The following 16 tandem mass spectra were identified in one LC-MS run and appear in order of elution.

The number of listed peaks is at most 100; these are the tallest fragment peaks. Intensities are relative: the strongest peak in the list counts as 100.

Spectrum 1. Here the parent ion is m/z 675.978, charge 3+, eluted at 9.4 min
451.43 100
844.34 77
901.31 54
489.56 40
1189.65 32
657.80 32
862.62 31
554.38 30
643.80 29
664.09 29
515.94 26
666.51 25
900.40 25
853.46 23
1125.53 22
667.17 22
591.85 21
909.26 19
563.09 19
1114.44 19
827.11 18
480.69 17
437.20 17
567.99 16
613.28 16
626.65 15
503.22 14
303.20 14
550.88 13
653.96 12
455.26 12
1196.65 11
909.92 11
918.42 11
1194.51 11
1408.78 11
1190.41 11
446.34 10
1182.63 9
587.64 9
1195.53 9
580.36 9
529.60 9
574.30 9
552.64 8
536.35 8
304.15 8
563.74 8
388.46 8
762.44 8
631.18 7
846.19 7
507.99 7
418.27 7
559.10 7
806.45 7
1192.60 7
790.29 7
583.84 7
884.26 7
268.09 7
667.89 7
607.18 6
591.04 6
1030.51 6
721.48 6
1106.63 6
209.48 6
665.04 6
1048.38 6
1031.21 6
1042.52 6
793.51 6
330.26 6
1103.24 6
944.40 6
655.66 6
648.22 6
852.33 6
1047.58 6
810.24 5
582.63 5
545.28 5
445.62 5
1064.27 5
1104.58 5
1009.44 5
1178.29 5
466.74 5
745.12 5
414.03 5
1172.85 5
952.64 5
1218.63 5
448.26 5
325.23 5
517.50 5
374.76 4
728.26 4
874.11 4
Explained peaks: 303.20 is y2+ | 451.43 is y8++ | 503.22 is y4+ | 515.94 is y9++ | 554.38 is b8-H2O++ | 559.10 is y10++ | 563.09 is b8++ | 591.85 is b9++ | 721.48 is b4+ | 762.44 is b12++ | 790.29 is b5-H2O+ | 827.11 is b13++ | 844.34 is y7+ | 853.46 is b14-H2O++ | 862.62 is b14++ | 901.31 is y8+ | 909.26 is b6+ | 1030.51 is y9+ | 1125.53 is b8+ | 1182.63 is b9+ | 1218.63 is y11+ | 1408.78 is b11+
Rank 1: [TMTpro]-TEADSTSEGPEDEAQR (prob. 99%)
Monoisotopic mass: 2024.9095 Da
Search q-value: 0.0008

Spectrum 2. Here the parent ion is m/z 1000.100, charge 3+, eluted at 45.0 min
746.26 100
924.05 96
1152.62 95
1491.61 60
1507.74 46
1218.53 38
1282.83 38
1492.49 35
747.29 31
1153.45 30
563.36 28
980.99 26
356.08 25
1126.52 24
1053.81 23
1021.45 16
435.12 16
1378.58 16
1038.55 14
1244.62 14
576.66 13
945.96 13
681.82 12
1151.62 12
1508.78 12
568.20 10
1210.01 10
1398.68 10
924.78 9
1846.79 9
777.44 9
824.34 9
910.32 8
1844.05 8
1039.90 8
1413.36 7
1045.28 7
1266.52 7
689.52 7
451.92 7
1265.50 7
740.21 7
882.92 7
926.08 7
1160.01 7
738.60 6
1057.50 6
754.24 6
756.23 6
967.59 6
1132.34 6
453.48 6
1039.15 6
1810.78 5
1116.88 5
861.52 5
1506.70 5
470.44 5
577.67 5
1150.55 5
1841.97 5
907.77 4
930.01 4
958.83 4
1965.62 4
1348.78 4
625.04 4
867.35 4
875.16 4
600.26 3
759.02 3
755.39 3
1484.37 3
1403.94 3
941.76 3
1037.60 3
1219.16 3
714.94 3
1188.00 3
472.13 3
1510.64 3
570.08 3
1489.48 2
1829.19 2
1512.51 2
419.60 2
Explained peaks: 435.12 is y3+ | 563.36 is y4+ | 746.26 is y12++ | 777.44 is y6+ | 924.05 is y15++ | 924.78 is b13++ | 980.99 is y16++ | 1021.45 is y8+ | 1038.55 is b6+ | 1126.52 is y18++ | 1150.55 is y9+ | 1152.62 is b7+ | 1153.45 is b7+ M+1 | 1160.01 is b17-H2O++ | 1210.01 is b18-H2O++ or b18-NH3++ | 1218.53 is b18++ | 1265.50 is y10+ | 1282.83 is b19++ | 1378.58 is b9+ | 1491.61 is y12+ | 1492.49 is y12+ M+1 | 1507.74 is b10+ | 1508.78 is b10+ M+1 | 1846.79 is y15+
Rank 1: [TMTpro]-NNDVYQNPEEPEDEDEDVQMER (prob. 99%)
Monoisotopic mass: 2997.2743 Da
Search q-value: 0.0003

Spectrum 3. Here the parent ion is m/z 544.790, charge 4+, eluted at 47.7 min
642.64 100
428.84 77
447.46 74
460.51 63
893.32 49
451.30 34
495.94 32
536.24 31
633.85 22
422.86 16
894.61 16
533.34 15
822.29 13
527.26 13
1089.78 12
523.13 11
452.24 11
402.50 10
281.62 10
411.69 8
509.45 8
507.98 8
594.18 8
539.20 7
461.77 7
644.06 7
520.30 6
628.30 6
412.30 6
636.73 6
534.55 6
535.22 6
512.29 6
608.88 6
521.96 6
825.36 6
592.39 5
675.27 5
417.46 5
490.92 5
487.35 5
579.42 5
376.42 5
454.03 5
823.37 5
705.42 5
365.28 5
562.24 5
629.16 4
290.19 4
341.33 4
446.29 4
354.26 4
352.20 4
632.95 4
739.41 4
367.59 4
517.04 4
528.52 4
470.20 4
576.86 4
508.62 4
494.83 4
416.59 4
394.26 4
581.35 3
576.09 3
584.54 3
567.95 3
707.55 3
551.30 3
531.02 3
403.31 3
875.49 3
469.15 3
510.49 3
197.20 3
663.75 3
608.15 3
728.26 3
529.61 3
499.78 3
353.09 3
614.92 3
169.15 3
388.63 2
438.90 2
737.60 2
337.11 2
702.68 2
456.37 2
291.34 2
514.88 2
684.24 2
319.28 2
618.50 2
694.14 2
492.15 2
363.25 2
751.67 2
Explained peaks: 411.69 is y5++ or b5++ | 451.30 is y1+ | 452.24 is y1+ M+1 | 460.51 is y6++ | 495.94 is y7++ or b7++ | 536.24 is b8-H2O++ | 633.85 is y10-NH3++ or y10-H2O++ | 642.64 is y10++ | 822.29 is b5+ or y5+ | 893.32 is b6+
Rank 1: [TMTpro]-ADTDDAPVPAPAGDQK[TMTpro] (prob. 99%)
Monoisotopic mass: 2175.1305 Da
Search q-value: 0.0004

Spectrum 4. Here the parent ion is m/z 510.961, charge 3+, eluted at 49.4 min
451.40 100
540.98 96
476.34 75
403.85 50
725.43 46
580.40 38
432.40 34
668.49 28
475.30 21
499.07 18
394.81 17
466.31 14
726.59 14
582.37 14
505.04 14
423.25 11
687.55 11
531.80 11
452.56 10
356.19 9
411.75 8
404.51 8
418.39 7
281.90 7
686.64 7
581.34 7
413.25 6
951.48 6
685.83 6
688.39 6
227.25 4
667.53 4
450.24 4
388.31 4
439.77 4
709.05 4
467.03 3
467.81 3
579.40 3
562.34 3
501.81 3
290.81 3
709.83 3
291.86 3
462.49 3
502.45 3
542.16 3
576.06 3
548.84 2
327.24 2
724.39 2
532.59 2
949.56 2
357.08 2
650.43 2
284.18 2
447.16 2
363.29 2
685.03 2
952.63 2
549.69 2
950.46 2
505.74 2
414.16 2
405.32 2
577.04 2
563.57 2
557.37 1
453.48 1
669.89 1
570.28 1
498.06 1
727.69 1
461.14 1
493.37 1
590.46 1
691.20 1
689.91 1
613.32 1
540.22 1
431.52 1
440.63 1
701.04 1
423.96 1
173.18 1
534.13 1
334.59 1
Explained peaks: 363.29 is b4++ | 394.81 is y4-H2O++ | 403.85 is y4++ | 411.75 is b5++ | 418.39 is b1+ | 423.25 is y5-H2O++ | 432.40 is y5++ | 451.40 is y1+ | 452.56 is y1+ M+1 | 476.34 is b6++ | 531.80 is b7-H2O++ | 540.98 is b7++ | 580.40 is y2+ | 581.34 is y2+ M+1 | 650.43 is b3-H2O+ | 668.49 is b3+ | 725.43 is b4+ | 726.59 is b4+ M+1 | 951.48 is b6+ | 952.63 is b6+ M+1
Rank 1: [TMTpro]-LSYGPEEK[TMTpro] (prob. 99%)
Monoisotopic mass: 1529.8587 Da
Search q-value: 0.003

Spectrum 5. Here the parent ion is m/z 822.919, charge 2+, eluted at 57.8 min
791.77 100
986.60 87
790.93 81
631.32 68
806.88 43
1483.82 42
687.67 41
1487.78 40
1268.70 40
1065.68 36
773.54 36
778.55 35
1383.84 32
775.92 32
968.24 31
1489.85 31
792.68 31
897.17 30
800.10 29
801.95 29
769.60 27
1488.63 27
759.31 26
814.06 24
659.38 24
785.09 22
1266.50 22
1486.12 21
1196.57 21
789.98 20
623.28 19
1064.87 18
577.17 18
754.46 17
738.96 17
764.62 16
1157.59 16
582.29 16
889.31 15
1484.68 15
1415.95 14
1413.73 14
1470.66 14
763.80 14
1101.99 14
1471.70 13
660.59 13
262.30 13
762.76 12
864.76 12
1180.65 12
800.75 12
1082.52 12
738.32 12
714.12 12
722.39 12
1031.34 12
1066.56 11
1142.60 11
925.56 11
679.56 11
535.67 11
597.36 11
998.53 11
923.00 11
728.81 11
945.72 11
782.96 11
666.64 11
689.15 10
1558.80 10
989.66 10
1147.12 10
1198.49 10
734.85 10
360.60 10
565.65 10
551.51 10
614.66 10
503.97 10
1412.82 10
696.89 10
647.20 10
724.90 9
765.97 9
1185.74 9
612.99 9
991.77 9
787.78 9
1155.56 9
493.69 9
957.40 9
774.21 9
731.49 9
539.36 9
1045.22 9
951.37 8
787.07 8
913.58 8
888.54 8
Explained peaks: 262.30 is y2+ | 659.38 is b4+ | 814.06 is prec-H2O++ | 889.31 is y8+ | 986.60 is y9+ | 1196.57 is y11+ | 1268.70 is b10+ | 1383.84 is b11+ | 1470.66 is b12+ | 1471.70 is b12+ M+1
Rank 1: [TMTpro]-SGPLPPGGWDDSR (prob. 99%)
Monoisotopic mass: 1643.8228 Da
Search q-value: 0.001

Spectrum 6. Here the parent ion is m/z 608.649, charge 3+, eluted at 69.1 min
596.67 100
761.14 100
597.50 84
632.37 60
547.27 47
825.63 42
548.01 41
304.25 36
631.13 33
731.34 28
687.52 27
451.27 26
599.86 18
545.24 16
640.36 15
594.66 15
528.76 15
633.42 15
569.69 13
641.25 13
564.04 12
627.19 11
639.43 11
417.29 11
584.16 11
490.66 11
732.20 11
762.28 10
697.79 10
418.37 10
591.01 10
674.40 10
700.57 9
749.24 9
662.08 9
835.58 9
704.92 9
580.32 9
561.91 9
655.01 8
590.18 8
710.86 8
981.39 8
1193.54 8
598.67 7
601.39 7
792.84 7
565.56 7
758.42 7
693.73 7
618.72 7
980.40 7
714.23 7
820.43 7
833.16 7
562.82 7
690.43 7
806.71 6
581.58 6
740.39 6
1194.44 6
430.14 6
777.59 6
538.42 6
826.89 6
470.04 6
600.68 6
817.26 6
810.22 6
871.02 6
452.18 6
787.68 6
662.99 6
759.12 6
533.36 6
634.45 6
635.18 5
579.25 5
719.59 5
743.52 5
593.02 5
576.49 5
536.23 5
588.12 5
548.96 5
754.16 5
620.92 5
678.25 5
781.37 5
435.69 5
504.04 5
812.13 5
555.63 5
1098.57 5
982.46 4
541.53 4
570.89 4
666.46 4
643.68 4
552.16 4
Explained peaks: 304.25 is y2+ | 417.29 is y3+ | 490.66 is b6++ | 545.24 is y4+ | 547.27 is b7++ | 596.67 is b8++ | 632.37 is y5+ | 633.42 is y5+ M+1 | 635.18 is b3+ | 640.36 is b9++ | 731.34 is y6+ | 732.20 is y6+ M+1 | 761.14 is b11++ | 825.63 is b12++ | 980.40 is b6+
Rank 1: [TMTpro]-ENSSEELVSQLER (prob. 99%)
Monoisotopic mass: 1822.9233 Da
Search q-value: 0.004

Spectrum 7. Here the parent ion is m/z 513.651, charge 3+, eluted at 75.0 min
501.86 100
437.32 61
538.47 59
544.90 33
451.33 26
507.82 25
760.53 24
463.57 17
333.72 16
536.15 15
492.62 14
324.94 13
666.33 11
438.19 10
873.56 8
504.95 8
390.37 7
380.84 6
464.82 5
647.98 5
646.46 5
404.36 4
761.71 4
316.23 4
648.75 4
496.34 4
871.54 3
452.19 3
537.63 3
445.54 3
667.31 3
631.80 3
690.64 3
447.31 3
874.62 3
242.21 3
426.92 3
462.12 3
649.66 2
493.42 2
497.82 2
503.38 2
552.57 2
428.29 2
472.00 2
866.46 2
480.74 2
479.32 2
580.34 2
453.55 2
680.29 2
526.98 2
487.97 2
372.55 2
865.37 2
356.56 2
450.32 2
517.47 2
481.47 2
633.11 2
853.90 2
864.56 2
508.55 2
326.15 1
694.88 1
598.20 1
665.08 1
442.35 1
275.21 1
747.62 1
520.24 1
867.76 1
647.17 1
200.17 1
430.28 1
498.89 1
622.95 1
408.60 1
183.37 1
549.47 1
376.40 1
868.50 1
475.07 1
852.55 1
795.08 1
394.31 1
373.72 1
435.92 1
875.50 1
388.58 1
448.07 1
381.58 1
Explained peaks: 333.72 is y3++ | 380.84 is b5++ | 437.32 is b6++ | 451.33 is y1+ | 452.19 is y1+ M+1 | 492.62 is b7-H2O++ | 507.82 is prec-H2O+++ | 536.15 is b8-H2O++ | 538.47 is y2+ | 544.90 is b8++ | 666.33 is y3+ | 667.31 is y3+ M+1 | 760.53 is b5+ | 761.71 is b5+ M+1 | 873.56 is b6+ | 874.62 is b6+ M+1
Rank 1: [TMTpro]-LDVAGIQSK[TMTpro] (prob. 98%)
Monoisotopic mass: 1537.9325 Da
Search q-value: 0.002

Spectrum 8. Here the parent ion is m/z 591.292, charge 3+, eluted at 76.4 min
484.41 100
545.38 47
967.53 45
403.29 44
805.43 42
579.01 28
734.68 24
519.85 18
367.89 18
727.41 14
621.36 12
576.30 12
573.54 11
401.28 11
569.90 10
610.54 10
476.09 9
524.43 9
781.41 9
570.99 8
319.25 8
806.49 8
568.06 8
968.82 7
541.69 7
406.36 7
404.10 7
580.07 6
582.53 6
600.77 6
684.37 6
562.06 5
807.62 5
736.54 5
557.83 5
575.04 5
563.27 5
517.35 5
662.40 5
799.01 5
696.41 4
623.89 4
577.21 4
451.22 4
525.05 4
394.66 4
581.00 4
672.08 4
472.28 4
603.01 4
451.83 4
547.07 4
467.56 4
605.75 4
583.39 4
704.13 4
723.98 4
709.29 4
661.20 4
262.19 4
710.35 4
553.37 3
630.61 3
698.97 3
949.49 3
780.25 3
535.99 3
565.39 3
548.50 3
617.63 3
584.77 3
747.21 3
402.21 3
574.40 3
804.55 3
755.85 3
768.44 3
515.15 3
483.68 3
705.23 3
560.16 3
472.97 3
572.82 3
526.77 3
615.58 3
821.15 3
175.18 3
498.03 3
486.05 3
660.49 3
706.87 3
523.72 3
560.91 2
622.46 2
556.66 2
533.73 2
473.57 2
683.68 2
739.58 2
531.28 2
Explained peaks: 175.18 is y1+ | 262.19 is y2+ | 319.25 is y3+ | 367.89 is b5++ | 403.29 is b6++ | 406.36 is y4+ | 484.41 is y9++ | 519.85 is y10++ | 553.37 is y5+ | 576.30 is y11++ | 610.54 is b10++ | 621.36 is b4+ | 622.46 is b4+ M+1 | 727.41 is b12++ | 805.43 is b6+ | 806.49 is b6+ M+1 | 967.53 is y9+
Rank 1: [TMTpro]-SDGGLAPMDAFSGSR (prob. 99%)
Monoisotopic mass: 1770.8531 Da
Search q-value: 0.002

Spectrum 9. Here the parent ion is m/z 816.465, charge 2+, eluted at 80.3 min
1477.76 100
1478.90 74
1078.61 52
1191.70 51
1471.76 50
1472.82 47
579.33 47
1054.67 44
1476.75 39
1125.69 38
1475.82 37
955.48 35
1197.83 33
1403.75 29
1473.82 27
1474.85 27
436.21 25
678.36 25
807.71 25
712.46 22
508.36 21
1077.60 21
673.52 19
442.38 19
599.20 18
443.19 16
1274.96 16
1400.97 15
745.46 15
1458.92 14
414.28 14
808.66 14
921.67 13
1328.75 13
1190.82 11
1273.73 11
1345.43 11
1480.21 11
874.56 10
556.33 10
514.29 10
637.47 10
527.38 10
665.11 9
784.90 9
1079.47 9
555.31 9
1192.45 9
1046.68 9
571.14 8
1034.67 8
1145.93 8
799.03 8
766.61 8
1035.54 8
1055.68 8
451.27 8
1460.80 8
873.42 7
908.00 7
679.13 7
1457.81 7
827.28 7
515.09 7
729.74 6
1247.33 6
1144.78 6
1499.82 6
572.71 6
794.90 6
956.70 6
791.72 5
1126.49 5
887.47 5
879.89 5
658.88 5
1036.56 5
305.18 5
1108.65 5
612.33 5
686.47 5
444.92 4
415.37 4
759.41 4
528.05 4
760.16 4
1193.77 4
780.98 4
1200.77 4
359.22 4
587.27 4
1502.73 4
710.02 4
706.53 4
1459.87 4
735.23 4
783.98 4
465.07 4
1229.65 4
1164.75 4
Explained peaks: 359.22 is y3+ | 414.28 is a1+ | 442.38 is b1+ | 527.38 is a2+ | 555.31 is b2+ | 587.27 is y5+ | 612.33 is b3+ | 637.47 is b9++ | 745.46 is y7+ | 759.41 is b4+ | 807.71 is prec-H2O++ | 873.42 is y8+ | 887.47 is b5+ | 1077.60 is y10+ | 1144.78 is b8+ | 1190.82 is y11+ | 1273.73 is b9+ | 1457.81 is b11+
Rank 1: [TMTpro]-HLGFQSAVEALR (prob. 90%)
Monoisotopic mass: 1630.9116 Da
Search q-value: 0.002

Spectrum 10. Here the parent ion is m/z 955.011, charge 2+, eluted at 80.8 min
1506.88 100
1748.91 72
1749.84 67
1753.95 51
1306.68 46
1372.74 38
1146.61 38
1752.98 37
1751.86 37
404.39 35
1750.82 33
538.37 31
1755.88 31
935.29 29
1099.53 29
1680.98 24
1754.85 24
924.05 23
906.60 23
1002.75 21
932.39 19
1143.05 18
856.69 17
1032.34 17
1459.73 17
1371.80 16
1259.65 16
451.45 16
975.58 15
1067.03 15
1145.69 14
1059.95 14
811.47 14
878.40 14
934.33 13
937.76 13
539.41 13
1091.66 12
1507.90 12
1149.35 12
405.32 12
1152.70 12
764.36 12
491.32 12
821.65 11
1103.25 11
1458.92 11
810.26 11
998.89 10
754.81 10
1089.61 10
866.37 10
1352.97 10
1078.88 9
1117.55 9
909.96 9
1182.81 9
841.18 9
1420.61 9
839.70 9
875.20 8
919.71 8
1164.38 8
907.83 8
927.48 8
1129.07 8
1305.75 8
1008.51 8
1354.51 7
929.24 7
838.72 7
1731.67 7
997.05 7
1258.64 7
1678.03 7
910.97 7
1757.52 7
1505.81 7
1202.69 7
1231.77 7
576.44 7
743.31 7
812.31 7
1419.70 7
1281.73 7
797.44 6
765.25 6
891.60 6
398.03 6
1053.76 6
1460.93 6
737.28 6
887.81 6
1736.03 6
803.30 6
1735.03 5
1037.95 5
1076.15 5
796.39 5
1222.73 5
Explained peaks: 404.39 is b1+ | 405.32 is b1+ M+1 | 451.45 is y1+ | 491.32 is b2+ | 538.37 is y2+ | 539.41 is y2+ M+1 | 576.44 is a3+ | 764.36 is b4+ | 765.25 is b4+ M+1 | 803.30 is b5-H2O+ | 811.47 is y4+ | 812.31 is y4+ M+1 | 821.65 is b5+ | 878.40 is b6+ | 1145.69 is y8+ | 1258.64 is b9+ | 1305.75 is y9+ | 1371.80 is b10+ | 1505.81 is y11+
Rank 1: [TMTpro]-VSLC[Carbamidomethyl]GGGYC[Carbamidomethyl]ISK[TMTpro] (prob. 90%)
Monoisotopic mass: 1908.0094 Da
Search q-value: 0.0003

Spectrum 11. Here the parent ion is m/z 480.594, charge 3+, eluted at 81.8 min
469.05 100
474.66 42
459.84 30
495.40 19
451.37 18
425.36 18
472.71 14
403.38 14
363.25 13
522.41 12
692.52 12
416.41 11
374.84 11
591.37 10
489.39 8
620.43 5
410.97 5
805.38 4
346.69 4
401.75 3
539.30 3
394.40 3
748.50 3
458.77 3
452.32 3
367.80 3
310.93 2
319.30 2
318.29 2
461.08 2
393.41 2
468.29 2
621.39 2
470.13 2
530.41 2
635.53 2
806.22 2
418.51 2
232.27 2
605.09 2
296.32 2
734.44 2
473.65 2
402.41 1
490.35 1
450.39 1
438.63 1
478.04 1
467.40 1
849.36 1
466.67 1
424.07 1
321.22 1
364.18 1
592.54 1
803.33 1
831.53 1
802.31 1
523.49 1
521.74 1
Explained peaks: 346.69 is y6++ | 363.25 is y3+ | 364.18 is y3+ M+1 | 374.84 is b4++ | 401.75 is y7-H2O++ | 410.97 is y7++ | 416.41 is b5-H2O++ | 425.36 is b5++ | 474.66 is prec-H2O+++ | 489.39 is b2+ | 490.35 is b2+ M+1 | 539.30 is b7++ | 591.37 is y5+ | 592.54 is y5+ M+1 | 620.43 is b3+ | 621.39 is b3+ M+1 | 692.52 is y6+ | 748.50 is b4+
Rank 1: [TMTpro]-IAMQTLDMGR (prob. 99%)
Monoisotopic mass: 1438.7597 Da
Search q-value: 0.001

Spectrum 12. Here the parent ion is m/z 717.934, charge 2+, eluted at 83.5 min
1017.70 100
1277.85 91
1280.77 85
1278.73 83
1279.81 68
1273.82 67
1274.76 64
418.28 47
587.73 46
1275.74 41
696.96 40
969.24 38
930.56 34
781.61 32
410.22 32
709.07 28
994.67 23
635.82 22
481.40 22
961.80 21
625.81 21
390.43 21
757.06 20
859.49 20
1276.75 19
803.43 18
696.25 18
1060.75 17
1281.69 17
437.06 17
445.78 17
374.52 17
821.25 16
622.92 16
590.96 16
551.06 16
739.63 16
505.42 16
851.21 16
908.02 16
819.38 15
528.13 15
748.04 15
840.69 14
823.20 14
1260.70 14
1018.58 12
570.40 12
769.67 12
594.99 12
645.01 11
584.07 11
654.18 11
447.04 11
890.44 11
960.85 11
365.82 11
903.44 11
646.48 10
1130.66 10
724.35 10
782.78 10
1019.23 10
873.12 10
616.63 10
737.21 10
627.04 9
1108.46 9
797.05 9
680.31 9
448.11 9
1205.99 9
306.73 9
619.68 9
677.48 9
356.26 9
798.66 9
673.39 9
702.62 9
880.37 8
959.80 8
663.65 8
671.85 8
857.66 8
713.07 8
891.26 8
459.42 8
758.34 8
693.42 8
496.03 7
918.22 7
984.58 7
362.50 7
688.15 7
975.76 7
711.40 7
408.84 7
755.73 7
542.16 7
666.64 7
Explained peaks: 418.28 is b1+ | 505.42 is b2+ | 677.48 is b4+ | 709.07 is prec-H2O++ | 758.34 is y8+ | 859.49 is y9+ | 930.56 is y10+ | 1017.70 is y11+ | 1018.58 is y11+ M+1 | 1060.75 is b9+ | 1260.70 is b11+
Rank 1: [TMTpro]-ISATAAAAVLSR (prob. 99%)
Monoisotopic mass: 1433.8527 Da
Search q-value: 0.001

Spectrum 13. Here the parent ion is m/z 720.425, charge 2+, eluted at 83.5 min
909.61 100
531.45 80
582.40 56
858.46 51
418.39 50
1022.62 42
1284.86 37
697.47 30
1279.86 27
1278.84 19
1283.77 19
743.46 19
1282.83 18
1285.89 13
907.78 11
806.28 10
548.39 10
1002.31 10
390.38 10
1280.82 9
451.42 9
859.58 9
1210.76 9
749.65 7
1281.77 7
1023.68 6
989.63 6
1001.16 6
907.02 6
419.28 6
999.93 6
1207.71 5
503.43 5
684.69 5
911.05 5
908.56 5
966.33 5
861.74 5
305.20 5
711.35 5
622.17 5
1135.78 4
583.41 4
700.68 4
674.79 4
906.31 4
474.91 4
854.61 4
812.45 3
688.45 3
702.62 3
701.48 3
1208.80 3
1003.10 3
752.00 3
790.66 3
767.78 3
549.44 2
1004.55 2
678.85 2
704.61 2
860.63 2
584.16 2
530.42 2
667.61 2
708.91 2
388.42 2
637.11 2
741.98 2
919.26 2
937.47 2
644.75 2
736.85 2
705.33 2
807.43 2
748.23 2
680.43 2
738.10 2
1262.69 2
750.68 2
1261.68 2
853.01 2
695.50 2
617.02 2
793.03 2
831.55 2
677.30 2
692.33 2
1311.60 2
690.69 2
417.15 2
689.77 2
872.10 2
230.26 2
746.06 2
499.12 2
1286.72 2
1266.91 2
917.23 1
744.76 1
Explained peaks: 390.38 is a1+ | 418.39 is b1+ | 419.28 is b1+ M+1 | 451.42 is y1+ | 503.43 is a2+ | 531.45 is b2+ | 582.40 is y2+ | 583.41 is y2+ M+1 | 697.47 is y3+ | 743.46 is b4+ | 812.45 is y4+ | 858.46 is b5+ | 859.58 is b5+ M+1 | 909.61 is y5+ | 989.63 is b6+ | 1004.55 is y6-H2O+ | 1022.62 is y6+ | 1023.68 is y6+ M+1
Rank 1: [TMTpro]-LLPDDMK[TMTpro] (prob. 99%)
Monoisotopic mass: 1438.8351 Da
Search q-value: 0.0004

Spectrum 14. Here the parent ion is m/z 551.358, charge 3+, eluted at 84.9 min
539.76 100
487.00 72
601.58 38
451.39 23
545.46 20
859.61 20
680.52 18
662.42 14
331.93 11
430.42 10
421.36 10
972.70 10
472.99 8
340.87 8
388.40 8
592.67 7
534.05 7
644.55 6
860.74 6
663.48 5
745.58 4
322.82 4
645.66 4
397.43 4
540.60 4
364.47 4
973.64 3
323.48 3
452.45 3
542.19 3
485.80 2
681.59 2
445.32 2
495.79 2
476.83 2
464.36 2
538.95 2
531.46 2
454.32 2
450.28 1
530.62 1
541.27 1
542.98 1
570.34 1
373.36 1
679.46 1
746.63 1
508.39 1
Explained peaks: 340.87 is y3++ | 364.47 is b4-H2O++ | 388.40 is y4-H2O++ | 397.43 is y4++ | 421.36 is b5-H2O++ | 430.42 is b5++ | 445.32 is y5-H2O++ | 451.39 is y1+ | 452.45 is y1+ M+1 | 487.00 is b6++ | 531.46 is b2+ | 545.46 is prec-H2O+++ | 601.58 is b8++ | 644.55 is b3+ | 662.42 is y3-H2O+ | 680.52 is y3+ | 681.59 is y3+ M+1 | 745.58 is b4+ | 746.63 is b4+ M+1 | 859.61 is b5+ | 860.74 is b5+ M+1 | 972.70 is b6+ | 973.64 is b6+ M+1
Rank 1: [TMTpro]-ILLTNIQTK[TMTpro] (prob. 99%)
Monoisotopic mass: 1651.0529 Da
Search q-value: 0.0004

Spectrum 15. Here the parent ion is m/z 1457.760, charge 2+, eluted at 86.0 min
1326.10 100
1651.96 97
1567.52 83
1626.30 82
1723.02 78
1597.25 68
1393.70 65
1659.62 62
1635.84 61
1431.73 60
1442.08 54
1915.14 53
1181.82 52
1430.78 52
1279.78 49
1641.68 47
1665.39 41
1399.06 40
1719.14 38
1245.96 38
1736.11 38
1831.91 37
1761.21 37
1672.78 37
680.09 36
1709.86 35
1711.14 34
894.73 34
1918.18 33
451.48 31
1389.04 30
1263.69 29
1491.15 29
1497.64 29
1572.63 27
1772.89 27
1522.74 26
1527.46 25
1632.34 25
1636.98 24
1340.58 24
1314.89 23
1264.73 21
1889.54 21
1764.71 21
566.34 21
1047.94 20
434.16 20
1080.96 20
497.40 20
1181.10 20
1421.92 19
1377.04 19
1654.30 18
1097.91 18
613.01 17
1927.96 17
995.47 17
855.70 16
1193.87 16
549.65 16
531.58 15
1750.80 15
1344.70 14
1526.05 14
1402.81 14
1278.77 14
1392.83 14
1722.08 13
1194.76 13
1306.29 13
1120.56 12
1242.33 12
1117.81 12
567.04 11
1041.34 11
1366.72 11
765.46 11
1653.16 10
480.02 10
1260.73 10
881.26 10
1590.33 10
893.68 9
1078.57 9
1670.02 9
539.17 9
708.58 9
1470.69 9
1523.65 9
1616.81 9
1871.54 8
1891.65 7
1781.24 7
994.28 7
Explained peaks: 434.16 is b1+ | 451.48 is y1+ | 566.34 is y2+ | 765.46 is b4+ | 893.68 is y5+ | 994.28 is b6+ | 1193.87 is y7+ | 1194.76 is y7+ M+1 | 1279.78 is b8+ | 1392.83 is b9+ | 1393.70 is y9+ | 1522.74 is y10+ | 1523.65 is y10+ M+1 | 1635.84 is y11+ | 1636.98 is y11+ M+1
Rank 1: [TMTpro]-EPSFDNWVIEEANWLTLDK[TMTpro] (prob. 90%)
Monoisotopic mass: 2913.5046 Da
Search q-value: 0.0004

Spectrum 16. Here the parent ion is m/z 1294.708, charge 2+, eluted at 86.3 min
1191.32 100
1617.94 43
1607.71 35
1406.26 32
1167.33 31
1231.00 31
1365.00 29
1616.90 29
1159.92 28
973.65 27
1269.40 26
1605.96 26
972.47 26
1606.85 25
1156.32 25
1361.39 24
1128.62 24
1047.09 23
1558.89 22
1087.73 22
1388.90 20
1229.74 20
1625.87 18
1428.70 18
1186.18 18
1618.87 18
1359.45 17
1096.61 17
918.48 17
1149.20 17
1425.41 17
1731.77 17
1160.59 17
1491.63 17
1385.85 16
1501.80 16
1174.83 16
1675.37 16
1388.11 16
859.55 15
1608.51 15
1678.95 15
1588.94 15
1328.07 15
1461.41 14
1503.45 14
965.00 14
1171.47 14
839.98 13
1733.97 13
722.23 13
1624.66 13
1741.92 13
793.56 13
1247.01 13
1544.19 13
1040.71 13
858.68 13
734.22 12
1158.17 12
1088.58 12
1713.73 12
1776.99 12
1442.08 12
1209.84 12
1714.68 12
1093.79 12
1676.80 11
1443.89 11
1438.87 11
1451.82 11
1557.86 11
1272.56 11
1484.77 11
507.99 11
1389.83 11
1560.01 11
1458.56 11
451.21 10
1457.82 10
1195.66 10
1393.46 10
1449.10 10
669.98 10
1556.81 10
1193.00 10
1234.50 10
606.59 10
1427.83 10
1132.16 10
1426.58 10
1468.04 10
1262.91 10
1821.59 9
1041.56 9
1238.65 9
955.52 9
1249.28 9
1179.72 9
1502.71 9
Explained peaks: 451.21 is y1+ | 858.68 is y4+ | 918.48 is b6+ | 955.52 is y5-NH3+ | 972.47 is y5+ | 1087.73 is y6+ | 1088.58 is y6+ M+1 | 1160.59 is b8+ | 1388.90 is b10+ | 1389.83 is b10+ M+1 | 1428.70 is y9+ | 1484.77 is b11-NH3+ | 1501.80 is b11+ | 1502.71 is b11+ M+1 | 1557.86 is y10+ | 1616.90 is b12+ | 1741.92 is y12+
Rank 1: [TMTpro]-SDLLNALEEVIDNPFYK[TMTpro] (prob. 90%)
Monoisotopic mass: 2587.4031 Da
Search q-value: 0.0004

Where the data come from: The biological source of the sample is Mus musculus. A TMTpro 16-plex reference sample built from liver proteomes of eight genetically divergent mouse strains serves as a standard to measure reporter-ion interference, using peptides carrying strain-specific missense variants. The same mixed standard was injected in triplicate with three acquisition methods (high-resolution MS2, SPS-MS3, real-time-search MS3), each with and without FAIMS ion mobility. The digestion used trypsin. Instrument: Orbitrap Eclipse, CID. Fragment m/z values are accurate only to about 0.5.